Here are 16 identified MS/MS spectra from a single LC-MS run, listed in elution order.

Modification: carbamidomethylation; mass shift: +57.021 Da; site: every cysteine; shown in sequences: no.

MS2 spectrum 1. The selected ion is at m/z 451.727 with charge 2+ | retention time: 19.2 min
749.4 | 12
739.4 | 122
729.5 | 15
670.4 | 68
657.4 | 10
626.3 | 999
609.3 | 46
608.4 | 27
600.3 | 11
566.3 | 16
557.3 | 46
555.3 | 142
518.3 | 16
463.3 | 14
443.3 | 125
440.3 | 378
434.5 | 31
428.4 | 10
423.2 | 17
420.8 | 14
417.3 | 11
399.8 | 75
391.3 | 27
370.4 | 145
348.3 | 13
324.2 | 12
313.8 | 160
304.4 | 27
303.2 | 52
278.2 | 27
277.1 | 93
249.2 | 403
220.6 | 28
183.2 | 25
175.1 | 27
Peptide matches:
1. YIADHGAR [firm, 99%]
Explained intensity: 81%; Precursor neutral mass: 901.439 Da
Peaks accounted for: 175.1 (y1); 303.2 (y3); 440.3 (y4); 220.6 (y4 2+); 555.3 (y5); 626.3 (y6); 313.8 (y6 2+); 739.4 (y7); 370.4 (y7 2+); 277.1 (b2); 600.3 (b5); 657.4 (b6); 608.4 (y6-H2O); 609.3 (y6-NH3); 249.2 (a2)

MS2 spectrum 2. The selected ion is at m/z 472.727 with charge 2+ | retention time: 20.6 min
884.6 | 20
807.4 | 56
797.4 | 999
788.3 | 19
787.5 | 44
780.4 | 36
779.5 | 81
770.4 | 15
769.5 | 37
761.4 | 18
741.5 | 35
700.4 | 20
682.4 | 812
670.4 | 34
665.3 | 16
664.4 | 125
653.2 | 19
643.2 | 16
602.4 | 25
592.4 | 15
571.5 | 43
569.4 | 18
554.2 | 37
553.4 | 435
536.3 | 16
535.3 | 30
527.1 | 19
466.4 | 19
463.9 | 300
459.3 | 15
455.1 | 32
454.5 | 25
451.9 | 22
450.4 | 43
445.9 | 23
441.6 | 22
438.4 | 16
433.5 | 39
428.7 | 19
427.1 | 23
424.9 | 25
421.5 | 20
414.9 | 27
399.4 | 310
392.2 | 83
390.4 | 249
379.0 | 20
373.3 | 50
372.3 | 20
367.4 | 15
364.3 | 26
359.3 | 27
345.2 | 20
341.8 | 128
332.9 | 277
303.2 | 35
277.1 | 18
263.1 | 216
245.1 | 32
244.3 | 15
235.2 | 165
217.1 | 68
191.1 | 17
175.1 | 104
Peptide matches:
1. FDEYSKR [firm, 99%]
Explained intensity: 80%; Precursor neutral mass: 943.439 Da
Peaks accounted for: 175.1 (y1); 303.2 (y2); 390.4 (y3); 553.4 (y4); 682.4 (y5); 341.8 (y5 2+); 797.4 (y6); 399.4 (y6 2+); 263.1 (b2); 392.2 (b3); 373.3 (y3-NH3); 535.3 (y4-H2O); 664.4 (y5-H2O); 332.9 (y5-H2O 2+); 779.5 (y6-H2O); 245.1 (b2-H2O); 235.2 (a2); 364.3 (a3); 463.9 (p-H2O 2+); 554.2 (y4 iso1)

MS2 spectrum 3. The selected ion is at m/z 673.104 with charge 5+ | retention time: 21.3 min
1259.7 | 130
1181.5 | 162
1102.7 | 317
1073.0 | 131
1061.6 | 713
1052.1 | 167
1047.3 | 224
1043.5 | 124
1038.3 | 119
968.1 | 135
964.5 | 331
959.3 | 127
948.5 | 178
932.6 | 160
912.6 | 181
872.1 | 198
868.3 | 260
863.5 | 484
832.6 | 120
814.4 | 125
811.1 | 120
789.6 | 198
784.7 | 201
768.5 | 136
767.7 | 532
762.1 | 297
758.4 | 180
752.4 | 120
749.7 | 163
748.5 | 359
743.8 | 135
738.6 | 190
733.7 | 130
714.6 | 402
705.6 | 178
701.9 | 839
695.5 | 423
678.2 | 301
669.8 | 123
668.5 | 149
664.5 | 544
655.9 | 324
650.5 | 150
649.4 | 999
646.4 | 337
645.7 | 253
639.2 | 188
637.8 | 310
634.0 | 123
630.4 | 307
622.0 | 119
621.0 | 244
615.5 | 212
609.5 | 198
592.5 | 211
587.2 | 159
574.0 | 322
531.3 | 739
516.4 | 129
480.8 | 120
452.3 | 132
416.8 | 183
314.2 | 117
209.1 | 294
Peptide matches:
1. AHAEGGGDHAGADAGDSGSDKAPAPTPTDVGSSDRK [firm, 99%]
Explained intensity: 62%; Precursor neutral mass: 3360.484 Da
Peaks accounted for: 592.5 (y5); 649.4 (y6); 748.5 (y7); 863.5 (y8); 964.5 (y9); 1061.6 (y10); 531.3 (y10 2+); 1259.7 (y12); 630.4 (y12 2+); 714.6 (y14 2+); 1073.0 (y22 2+); 209.1 (b2); 416.8 (b9 2+); 452.3 (b10 2+); 480.8 (b11 2+); 516.4 (b12 2+); 574.0 (b13 2+); 609.5 (b14 2+); 637.8 (b15 2+); 811.1 (b19 2+); 868.3 (b20 2+); 932.6 (b21 2+); 968.1 (b22 2+); 678.2 (b23 3+); 701.9 (b24 3+); 814.4 (b9-H2O); 758.4 (b18-H2O 2+); 695.5 (b16 2+ or b8); 767.7 (b18 2+ or b26 3+); 1052.1 (b24 2+ or y34 3+); 669.8 (p-H2O 5+); 650.5 (y6 iso1); 749.7 (y7 iso1)

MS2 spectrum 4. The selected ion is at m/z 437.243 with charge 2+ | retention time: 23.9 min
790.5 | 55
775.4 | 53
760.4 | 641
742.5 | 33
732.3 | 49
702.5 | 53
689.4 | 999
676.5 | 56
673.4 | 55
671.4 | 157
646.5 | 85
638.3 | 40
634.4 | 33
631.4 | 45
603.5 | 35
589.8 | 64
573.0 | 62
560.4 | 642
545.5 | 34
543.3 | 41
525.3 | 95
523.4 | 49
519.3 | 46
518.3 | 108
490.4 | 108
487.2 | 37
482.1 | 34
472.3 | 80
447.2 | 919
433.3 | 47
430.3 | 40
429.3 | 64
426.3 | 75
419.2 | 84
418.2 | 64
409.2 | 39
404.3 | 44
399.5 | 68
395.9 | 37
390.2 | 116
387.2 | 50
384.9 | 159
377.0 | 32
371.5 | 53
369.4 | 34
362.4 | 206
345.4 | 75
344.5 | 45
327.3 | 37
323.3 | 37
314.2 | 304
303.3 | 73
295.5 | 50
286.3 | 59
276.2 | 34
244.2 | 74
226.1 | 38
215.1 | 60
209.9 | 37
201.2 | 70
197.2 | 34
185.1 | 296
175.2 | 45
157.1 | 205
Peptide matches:
1. LAEIGSAGR [firm, 99%]
Explained intensity: 60%; Precursor neutral mass: 872.471 Da
Peaks accounted for: 175.2 (y1); 303.3 (y3); 390.2 (y4); 447.2 (y5); 560.4 (y6); 689.4 (y7); 760.4 (y8); 185.1 (b2); 314.2 (b3); 429.3 (y5-H2O); 409.2 (b4-H2O); 157.1 (a2 or y1-H2O); 671.4 (y7-H2O or a8)

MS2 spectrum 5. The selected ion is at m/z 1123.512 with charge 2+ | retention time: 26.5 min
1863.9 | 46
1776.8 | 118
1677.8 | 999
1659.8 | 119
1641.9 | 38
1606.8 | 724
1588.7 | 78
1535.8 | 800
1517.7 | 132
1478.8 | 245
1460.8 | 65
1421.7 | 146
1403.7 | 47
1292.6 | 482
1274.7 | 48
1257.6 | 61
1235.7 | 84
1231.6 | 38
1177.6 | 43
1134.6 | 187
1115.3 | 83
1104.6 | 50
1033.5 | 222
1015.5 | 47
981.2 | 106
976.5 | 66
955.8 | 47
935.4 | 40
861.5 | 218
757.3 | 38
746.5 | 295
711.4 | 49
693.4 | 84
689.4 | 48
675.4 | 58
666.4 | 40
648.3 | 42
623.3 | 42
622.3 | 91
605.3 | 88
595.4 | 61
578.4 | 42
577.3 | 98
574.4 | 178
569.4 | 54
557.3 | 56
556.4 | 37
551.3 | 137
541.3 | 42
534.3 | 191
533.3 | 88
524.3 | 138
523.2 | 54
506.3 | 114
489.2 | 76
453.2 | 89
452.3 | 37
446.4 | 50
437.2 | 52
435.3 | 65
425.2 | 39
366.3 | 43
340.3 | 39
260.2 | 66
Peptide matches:
1. GGNGPSVAAGGEGTTGDDGDQSVLK [firm, 99%]
Explained intensity: 78%; Precursor neutral mass: 2245.009 Da
Peaks accounted for: 260.2 (y2); 446.4 (y4); 574.4 (y5); 689.4 (y6); 746.5 (y7); 861.5 (y8); 976.5 (y9); 1033.5 (y10); 1134.6 (y11); 1235.7 (y12); 1292.6 (y13); 1421.7 (y14); 1478.8 (y15); 1535.8 (y16); 1606.8 (y17); 1677.8 (y18); 1776.8 (y19); 1863.9 (y20); 981.2 (y21 2+); 569.4 (b7); 711.4 (b9); 556.4 (y5-H2O); 557.3 (y5-NH3); 1015.5 (y10-H2O); 1274.7 (y13-H2O); 1403.7 (y14-H2O); 1460.8 (y15-H2O); 1517.7 (y16-H2O); 1588.7 (y17-H2O); 1659.8 (y18-H2O); 366.3 (b5-NH3); 452.3 (b6-H2O); 453.2 (b6-NH3); 551.3 (b7-H2O); 622.3 (b8-H2O); 693.4 (b9-H2O); 541.3 (a7)

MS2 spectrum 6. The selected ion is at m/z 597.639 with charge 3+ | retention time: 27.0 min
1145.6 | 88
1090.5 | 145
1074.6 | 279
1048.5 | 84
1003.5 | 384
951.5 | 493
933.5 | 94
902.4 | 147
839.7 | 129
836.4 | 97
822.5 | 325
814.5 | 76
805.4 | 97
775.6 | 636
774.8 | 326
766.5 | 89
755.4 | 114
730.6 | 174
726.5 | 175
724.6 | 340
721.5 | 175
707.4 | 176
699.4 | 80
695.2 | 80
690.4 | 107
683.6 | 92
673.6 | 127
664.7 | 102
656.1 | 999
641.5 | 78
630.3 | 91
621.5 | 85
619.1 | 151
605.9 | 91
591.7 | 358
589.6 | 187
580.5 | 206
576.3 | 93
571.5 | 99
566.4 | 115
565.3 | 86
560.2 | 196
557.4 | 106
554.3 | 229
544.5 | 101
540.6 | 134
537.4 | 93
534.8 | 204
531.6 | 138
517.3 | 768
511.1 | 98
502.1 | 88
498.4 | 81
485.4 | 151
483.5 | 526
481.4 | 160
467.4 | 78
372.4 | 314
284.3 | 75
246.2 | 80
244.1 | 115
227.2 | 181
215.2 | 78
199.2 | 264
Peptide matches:
1. LETHIEVPEPDREAR [firm, 99%]
Explained intensity: 44%; Precursor neutral mass: 1789.895 Da
Peaks accounted for: 246.2 (y2); 372.4 (y6 2+); 485.4 (y8 2+); 534.8 (y9 2+); 656.1 (y11 2+); 724.6 (y12 2+); 483.5 (y12 3+); 774.8 (y13 2+); 517.3 (y13 3+); 839.7 (y14 2+); 560.2 (y14 3+); 481.4 (b4); 822.5 (b7); 1048.5 (b9); 1145.6 (b10); 576.3 (b5-H2O); 215.2 (a2); 566.4 (a5); 591.7 (p-H2O 3+)

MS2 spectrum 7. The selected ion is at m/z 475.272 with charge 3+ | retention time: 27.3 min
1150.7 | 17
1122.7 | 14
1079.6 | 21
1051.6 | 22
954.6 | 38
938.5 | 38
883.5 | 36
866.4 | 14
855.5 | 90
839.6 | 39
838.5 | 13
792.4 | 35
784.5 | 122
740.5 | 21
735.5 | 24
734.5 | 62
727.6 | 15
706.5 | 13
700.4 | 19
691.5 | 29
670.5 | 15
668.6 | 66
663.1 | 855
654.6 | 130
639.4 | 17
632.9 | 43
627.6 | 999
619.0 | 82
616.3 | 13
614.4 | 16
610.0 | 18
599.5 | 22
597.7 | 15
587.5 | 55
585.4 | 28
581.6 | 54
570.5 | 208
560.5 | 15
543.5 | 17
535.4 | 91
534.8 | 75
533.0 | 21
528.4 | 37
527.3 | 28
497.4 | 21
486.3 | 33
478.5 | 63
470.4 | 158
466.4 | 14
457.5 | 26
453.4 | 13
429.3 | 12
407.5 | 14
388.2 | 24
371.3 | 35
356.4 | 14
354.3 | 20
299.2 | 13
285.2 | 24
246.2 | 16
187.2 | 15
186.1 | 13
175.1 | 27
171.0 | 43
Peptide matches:
1. VANALVRDDVPVR [firm, 99%]
Explained intensity: 68%; Precursor neutral mass: 1422.794 Da
Peaks accounted for: 175.1 (y1); 371.3 (y3); 470.4 (y4); 585.4 (y5); 700.4 (y6); 478.5 (y8 2+); 534.8 (y9 2+); 570.5 (y10 2+); 627.6 (y11 2+); 663.1 (y12 2+); 171.0 (b2); 285.2 (b3); 839.6 (b8); 954.6 (b9); 527.3 (b10 2+); 1150.7 (b11); 938.5 (y8-NH3); 1051.6 (y9-NH3); 654.6 (y12-NH3 2+)

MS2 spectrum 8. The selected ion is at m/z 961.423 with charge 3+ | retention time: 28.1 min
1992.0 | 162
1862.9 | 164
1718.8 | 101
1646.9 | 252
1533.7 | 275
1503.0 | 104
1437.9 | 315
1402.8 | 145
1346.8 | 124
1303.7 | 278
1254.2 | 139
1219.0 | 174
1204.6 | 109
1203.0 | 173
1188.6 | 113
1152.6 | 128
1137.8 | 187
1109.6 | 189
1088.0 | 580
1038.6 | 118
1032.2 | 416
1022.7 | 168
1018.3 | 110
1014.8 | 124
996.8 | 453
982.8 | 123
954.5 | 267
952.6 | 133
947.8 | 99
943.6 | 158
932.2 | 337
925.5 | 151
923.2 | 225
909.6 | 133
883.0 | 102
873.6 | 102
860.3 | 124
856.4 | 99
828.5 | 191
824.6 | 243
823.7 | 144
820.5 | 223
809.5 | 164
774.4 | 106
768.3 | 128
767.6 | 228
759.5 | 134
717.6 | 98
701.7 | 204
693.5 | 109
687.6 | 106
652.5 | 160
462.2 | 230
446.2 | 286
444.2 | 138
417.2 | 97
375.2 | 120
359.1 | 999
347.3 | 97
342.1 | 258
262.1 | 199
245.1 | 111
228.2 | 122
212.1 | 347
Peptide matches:
1. VSSAGQTEGHPHDVMITDEAPNYSPNE [firm, 99%]
Explained intensity: 48%; Precursor neutral mass: 2881.247 Da
Peaks accounted for: 262.1 (y2); 359.1 (y3); 446.2 (y4); 820.5 (y7); 954.5 (b10); 1188.6 (b12); 1303.7 (b13); 652.5 (b13 2+); 1402.8 (b14); 701.7 (b14 2+); 1533.7 (b15); 767.6 (b15 2+); 1646.9 (b16); 1862.9 (b18); 932.2 (b18 2+); 1992.0 (b19); 996.8 (b19 2+); 1032.2 (b20 2+); 1137.8 (b22 2+); 1219.0 (b23 2+); 245.1 (y2-NH3); 342.1 (y3-NH3)

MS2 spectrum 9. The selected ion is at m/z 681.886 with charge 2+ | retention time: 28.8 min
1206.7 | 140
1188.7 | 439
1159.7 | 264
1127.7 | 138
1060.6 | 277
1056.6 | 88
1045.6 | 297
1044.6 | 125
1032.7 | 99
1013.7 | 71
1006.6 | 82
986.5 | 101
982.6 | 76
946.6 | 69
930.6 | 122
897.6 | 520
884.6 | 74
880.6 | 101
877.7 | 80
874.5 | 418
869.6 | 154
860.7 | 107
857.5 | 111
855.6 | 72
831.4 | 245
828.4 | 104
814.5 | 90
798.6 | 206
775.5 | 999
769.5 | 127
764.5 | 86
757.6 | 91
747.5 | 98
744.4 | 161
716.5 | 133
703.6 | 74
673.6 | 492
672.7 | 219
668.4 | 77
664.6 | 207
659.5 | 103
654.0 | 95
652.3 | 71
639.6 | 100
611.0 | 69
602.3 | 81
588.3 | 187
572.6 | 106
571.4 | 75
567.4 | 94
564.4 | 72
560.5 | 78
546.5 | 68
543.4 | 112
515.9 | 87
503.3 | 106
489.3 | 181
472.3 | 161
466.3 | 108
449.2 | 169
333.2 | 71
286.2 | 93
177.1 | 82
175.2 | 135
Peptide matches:
1. FANRVPLVYQR [firm, 99%]
Explained intensity: 50%; Precursor neutral mass: 1361.757 Da
Peaks accounted for: 175.2 (y1); 466.3 (y3); 775.5 (y6); 874.5 (y7); 515.9 (y8 2+); 333.2 (b3); 489.3 (b4); 588.3 (b5); 798.6 (b7); 897.6 (b8); 1060.6 (b9); 1188.7 (b10); 286.2 (y2-NH3); 449.2 (y3-NH3); 857.5 (y7-NH3); 1013.7 (y8-NH3); 1127.7 (y9-NH3); 472.3 (b4-NH3); 571.4 (b5-NH3); 668.4 (b6-NH3); 880.6 (b8-NH3); 560.5 (a5); 869.6 (a8); 1032.7 (a9)

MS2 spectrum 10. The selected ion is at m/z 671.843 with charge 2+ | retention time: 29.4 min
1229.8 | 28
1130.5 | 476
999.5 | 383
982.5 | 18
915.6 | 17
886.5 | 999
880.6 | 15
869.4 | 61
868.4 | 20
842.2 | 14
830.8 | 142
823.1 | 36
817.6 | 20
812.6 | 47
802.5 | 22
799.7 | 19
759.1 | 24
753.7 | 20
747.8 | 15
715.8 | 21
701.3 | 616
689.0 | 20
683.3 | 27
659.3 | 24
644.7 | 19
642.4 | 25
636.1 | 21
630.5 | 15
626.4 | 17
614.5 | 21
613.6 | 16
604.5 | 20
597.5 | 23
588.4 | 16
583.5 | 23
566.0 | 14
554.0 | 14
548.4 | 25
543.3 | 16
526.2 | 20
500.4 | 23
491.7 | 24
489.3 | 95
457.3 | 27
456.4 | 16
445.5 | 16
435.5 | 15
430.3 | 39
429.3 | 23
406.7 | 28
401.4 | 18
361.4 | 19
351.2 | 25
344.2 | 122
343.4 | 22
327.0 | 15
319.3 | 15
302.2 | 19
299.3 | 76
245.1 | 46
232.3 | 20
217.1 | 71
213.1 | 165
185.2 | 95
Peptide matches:
1. LVMIGQPDQEGR [firm, 99%]
Explained intensity: 73%; Precursor neutral mass: 1341.671 Da
Peaks accounted for: 489.3 (y4); 701.3 (y6); 351.2 (y6 2+); 886.5 (y8); 999.5 (y9); 500.4 (y9 2+); 1130.5 (y10); 1229.8 (y11); 213.1 (b2); 344.2 (b3); 457.3 (b4); 642.4 (b6); 683.3 (y6-H2O); 868.4 (y8-H2O); 869.4 (y8-NH3); 185.2 (a2); 429.3 (a4); 614.5 (a6)

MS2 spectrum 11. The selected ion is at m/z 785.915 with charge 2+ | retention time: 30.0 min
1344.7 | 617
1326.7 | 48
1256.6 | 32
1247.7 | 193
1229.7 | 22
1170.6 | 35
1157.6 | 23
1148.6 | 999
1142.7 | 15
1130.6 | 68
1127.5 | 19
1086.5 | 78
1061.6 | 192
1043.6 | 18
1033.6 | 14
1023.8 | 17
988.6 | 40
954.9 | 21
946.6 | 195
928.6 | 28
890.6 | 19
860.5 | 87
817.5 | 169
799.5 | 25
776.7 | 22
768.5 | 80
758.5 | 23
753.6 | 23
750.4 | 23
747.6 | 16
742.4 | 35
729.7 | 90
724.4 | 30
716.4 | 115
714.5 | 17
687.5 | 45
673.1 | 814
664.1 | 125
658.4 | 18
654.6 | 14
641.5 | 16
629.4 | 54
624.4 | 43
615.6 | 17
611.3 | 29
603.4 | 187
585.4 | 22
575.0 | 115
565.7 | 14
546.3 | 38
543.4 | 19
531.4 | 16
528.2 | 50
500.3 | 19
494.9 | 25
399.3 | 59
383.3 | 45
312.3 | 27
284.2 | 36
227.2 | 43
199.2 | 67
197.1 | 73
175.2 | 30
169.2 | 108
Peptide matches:
1. ILPVSDETLGYAHR [firm, 99%]
Explained intensity: 78%; Precursor neutral mass: 1569.815 Da
Peaks accounted for: 175.2 (y1); 312.3 (y2); 383.3 (y3); 546.3 (y4); 603.4 (y5); 716.4 (y6); 817.5 (y7); 946.6 (y8); 1061.6 (y9); 1148.6 (y10); 575.0 (y10 2+); 1247.7 (y11); 624.4 (y11 2+); 1344.7 (y12); 673.1 (y12 2+); 729.7 (y13 2+); 227.2 (b2); 528.2 (y4-H2O); 585.4 (y5-H2O); 799.5 (y7-H2O); 928.6 (y8-H2O); 1130.6 (y10-H2O); 1229.7 (y11-H2O); 1326.7 (y12-H2O); 664.1 (y12-H2O 2+); 1170.6 (b11-H2O); 199.2 (a2)

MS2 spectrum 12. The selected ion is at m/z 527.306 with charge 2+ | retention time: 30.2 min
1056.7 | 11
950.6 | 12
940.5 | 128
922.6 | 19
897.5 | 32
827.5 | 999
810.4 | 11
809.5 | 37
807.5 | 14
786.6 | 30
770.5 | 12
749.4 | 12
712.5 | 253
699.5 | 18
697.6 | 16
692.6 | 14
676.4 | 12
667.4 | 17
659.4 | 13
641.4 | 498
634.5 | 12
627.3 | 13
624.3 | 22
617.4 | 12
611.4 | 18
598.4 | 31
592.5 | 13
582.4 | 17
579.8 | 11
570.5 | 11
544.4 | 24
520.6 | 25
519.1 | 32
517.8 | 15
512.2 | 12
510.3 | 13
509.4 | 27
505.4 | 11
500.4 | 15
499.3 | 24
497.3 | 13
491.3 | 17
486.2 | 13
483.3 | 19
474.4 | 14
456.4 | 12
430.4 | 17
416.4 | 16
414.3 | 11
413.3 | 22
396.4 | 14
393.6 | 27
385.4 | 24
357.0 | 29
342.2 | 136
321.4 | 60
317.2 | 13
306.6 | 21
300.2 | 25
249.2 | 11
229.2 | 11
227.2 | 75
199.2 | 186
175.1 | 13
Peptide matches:
1. LLDAPNLAAR [firm, 99%]
Explained intensity: 75%; Precursor neutral mass: 1052.597 Da
Peaks accounted for: 544.4 (y5); 641.4 (y6); 321.4 (y6 2+); 712.5 (y7); 357.0 (y7 2+); 827.5 (y8); 940.5 (y9); 227.2 (b2); 342.2 (b3); 300.2 (y3-NH3); 809.5 (y8-H2O); 199.2 (a2); 385.4 (a4)

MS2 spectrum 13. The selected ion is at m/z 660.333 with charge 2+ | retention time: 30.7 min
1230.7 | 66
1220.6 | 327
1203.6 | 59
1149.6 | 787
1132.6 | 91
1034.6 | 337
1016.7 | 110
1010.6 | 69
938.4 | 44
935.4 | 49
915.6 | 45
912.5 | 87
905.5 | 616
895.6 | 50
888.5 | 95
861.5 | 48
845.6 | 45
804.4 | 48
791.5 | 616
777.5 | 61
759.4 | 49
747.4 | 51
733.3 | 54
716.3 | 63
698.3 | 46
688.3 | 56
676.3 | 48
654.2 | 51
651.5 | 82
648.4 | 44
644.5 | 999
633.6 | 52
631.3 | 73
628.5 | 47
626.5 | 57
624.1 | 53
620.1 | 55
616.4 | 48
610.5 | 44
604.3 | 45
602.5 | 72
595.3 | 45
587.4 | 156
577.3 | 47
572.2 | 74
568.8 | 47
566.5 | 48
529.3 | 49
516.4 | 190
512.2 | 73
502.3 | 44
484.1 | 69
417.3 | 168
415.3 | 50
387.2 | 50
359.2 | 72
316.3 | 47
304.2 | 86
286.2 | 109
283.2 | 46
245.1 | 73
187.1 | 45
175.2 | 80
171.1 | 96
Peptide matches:
1. VADENFGAVIER [firm, 99%]
Explained intensity: 73%; Precursor neutral mass: 1318.651 Da
Peaks accounted for: 175.2 (y1); 304.2 (y2); 417.3 (y3); 516.4 (y4); 587.4 (y5); 644.5 (y6); 791.5 (y7); 905.5 (y8); 1034.6 (y9); 1149.6 (y10); 1220.6 (y11); 171.1 (b2); 286.2 (b3); 415.3 (b4); 529.3 (b5); 676.3 (b6); 733.3 (b7); 804.4 (b8); 1016.7 (b10); 626.5 (y6-H2O); 888.5 (y8-NH3); 1132.6 (y10-NH3); 1203.6 (y11-NH3); 512.2 (b5-NH3); 716.3 (b7-NH3); 387.2 (a4); 651.5 (p-H2O 2+)

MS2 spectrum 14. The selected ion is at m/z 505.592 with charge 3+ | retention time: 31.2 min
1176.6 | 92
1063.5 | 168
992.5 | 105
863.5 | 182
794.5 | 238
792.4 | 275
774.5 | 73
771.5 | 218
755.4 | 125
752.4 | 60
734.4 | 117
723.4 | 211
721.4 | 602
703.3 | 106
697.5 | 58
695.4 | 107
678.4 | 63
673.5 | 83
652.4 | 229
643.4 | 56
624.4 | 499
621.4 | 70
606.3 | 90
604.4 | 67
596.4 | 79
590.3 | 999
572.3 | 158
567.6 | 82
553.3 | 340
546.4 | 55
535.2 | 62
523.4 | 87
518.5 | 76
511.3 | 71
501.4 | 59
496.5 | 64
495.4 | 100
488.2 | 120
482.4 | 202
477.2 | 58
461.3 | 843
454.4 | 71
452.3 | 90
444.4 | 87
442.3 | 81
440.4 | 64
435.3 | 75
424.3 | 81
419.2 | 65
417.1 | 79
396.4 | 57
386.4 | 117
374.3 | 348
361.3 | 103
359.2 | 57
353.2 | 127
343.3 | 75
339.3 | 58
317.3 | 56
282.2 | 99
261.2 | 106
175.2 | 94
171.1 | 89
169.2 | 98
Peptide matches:
1. VAPAIAEAAMESGAAR [firm, 99%]
Explained intensity: 63%; Precursor neutral mass: 1513.754 Da
Peaks accounted for: 175.2 (y1); 317.3 (y3); 374.3 (y4); 461.3 (y5); 590.3 (y6); 721.4 (y7); 361.3 (y7 2+); 792.4 (y8); 863.5 (y9); 992.5 (y10); 1063.5 (y11); 1176.6 (y12); 624.4 (y13 2+); 171.1 (b2); 339.3 (b4); 452.3 (b5); 652.4 (b7); 723.4 (b8); 794.5 (b9); 572.3 (y6-H2O); 703.3 (y7-H2O); 774.5 (y8-H2O); 454.4 (b10-H2O 2+); 424.3 (a5); 495.4 (a6); 523.4 (b6 or y11-H2O 2+)

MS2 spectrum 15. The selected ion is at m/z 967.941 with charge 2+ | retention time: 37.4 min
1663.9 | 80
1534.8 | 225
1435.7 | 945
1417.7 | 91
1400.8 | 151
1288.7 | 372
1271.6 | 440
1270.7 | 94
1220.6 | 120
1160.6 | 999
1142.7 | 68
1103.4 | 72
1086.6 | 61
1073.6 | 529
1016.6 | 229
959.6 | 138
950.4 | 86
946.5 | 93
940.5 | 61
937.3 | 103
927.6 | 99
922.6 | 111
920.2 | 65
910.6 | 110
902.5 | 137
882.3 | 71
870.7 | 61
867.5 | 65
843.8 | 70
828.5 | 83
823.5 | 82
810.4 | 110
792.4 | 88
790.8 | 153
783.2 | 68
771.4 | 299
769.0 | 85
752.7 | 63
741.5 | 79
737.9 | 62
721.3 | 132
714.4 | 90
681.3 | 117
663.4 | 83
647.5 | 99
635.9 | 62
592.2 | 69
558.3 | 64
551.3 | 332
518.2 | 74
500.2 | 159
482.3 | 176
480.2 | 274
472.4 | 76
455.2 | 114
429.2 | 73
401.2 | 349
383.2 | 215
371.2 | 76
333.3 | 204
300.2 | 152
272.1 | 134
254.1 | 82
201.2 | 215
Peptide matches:
1. EAAEVFQSGGGMGYAFWK [firm, 99%]
Explained intensity: 68%; Precursor neutral mass: 1933.867 Da
Peaks accounted for: 333.3 (y2); 480.2 (y3); 551.3 (y4); 714.4 (y5); 771.4 (y6); 902.5 (y7); 1016.6 (y9); 1073.6 (y10); 1160.6 (y11); 1288.7 (y12); 1435.7 (y13); 1534.8 (y14); 1663.9 (y15); 201.2 (b2); 272.1 (b3); 401.2 (b4); 500.2 (b5); 647.5 (b6); 1142.7 (y11-H2O); 1270.7 (y12-H2O); 1271.6 (y12-NH3); 635.9 (y12-H2O 2+); 1417.7 (y13-H2O); 823.5 (y15-H2O 2+); 254.1 (b3-H2O); 383.2 (b4-H2O); 482.3 (b5-H2O); 472.4 (a5)

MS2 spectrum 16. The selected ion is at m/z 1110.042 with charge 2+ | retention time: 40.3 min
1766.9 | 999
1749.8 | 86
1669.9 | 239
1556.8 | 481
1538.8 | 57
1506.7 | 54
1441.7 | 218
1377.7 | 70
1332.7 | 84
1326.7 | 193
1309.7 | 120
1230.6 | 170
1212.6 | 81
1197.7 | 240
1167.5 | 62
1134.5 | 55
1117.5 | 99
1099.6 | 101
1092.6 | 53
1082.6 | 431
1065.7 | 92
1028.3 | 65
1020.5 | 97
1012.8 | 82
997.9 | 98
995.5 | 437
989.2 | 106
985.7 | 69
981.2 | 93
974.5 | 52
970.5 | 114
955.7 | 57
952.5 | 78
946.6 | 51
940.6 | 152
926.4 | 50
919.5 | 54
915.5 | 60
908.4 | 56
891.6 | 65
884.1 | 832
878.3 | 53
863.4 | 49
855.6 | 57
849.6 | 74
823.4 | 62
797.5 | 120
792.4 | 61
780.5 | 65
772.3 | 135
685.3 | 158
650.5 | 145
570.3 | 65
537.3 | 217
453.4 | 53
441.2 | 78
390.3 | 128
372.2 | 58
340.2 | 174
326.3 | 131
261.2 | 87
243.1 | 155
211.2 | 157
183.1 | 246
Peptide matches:
1. LEPLPLDDEDSPTFLFENK [firm, 99%]
Explained intensity: 63%; Precursor neutral mass: 2218.069 Da
Peaks accounted for: 261.2 (y2); 390.3 (y3); 537.3 (y4); 650.5 (y5); 797.5 (y6); 995.5 (y8); 1082.6 (y9); 1197.7 (y10); 1326.7 (y11); 1441.7 (y12); 1556.8 (y13); 1669.9 (y14); 1766.9 (y15); 884.1 (y15 2+); 940.6 (y16 2+); 989.2 (y17 2+); 243.1 (b2); 340.2 (b3); 453.4 (b4); 372.2 (y3-H2O); 780.5 (y6-NH3); 1309.7 (y11-NH3); 1538.8 (y13-H2O); 1749.8 (y15-NH3)

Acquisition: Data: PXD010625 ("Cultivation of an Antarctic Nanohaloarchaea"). Sample conditions: run type: fraction series; organism: Candidatus Nanohaloarchaeum antarcticus with Halorubrum lacusprofundi (enrichment co-culture); material: cells (whole cell protein extract); extract: SDS-PAGE gel slice, in-gel trypsin digest; fraction: gel slice 95-175 kDa. Digestion enzyme: trypsin. Mass spectrometer used: Orbitrap Fusion Lumos. MS2 resolution: low (0.5 m/z tolerance).